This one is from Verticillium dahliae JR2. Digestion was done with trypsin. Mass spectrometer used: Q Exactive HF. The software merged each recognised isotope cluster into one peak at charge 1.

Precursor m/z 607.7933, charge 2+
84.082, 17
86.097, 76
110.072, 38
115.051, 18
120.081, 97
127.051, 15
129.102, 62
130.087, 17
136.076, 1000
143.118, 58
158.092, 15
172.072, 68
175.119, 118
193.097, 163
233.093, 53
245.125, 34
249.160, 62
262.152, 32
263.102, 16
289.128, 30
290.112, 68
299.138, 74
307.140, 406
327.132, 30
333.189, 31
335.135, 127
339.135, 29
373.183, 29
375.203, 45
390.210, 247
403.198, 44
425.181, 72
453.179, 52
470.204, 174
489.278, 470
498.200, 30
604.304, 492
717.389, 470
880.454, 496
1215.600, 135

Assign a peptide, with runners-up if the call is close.
1. GGGYYIDVGASR (prob. 99%)

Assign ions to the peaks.
136.08 immonium Y
880.45 y8
604.30 y6
717.39 y7
489.28 y5
307.14 a4
390.21 y4
470.20 a5
335.14 b4
175.12 y1
86.10 immonium L/I
299.14 int YY-CO
172.07 b3
245.13 y2-NH3
262.15 y2
333.19 y3
498.20 b5
327.13 int YY
373.18 y4-NH3
115.05 b2
158.09 y1-NH3

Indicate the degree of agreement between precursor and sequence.
The deviation from the calculated m/z of 607.7937 is -0.6 ppm.